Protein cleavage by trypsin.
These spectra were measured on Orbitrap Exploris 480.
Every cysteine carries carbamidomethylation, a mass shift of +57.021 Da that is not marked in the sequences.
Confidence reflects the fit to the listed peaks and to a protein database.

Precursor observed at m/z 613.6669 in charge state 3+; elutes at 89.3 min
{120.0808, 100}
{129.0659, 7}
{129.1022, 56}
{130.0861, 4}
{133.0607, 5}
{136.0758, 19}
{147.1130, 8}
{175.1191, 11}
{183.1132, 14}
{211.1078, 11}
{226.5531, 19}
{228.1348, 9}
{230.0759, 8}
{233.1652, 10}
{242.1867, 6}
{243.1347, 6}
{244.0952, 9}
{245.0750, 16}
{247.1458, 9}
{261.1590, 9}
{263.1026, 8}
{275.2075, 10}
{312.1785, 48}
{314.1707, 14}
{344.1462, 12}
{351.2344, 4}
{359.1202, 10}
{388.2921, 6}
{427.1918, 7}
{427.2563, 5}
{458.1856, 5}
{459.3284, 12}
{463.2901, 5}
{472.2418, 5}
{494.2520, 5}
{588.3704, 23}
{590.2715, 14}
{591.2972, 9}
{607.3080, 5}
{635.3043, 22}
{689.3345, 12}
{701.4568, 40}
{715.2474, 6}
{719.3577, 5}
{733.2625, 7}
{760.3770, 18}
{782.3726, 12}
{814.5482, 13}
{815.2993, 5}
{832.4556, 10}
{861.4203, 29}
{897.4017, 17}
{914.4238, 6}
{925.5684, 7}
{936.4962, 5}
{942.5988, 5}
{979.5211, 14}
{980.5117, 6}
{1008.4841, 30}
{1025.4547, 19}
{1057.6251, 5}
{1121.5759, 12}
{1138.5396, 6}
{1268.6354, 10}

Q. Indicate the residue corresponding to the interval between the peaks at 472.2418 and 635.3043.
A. Here the gap is 163.0625, a match for tyrosine (Y) with its residue mass of 163.0633.

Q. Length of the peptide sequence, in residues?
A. It has 15 residues.

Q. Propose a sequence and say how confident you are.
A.
1. KVDEYFDQILEALKK (0.99)

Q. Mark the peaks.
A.
147.11: y1
275.21: y2
388.29: y3
459.33: y4
588.37: y5
701.46: y6
351.23: y6^2
814.55: y7
942.60: y8
1057.63: y9
472.24: b4
635.30: b5
782.37: b6
897.40: b7
1025.45: b8
1138.54: b9
129.10: y1-H2O
130.09: y1-NH3
925.57: y8-NH3
463.29: y8-NH3^2
607.31: a5
314.17: internal LEA
344.15: internal VDE
427.26: internal ILEA
120.08: F immonium
136.08: Y immonium
Probably mixed in: LNDEVFLFTAVYDHR (3+), giving y1 175.12, b2 228.13, y2 312.18, y4 590.27, y5 689.33, y6 760.38, y7 861.42, y8 1008.48, y9 1121.58, y10 1268.64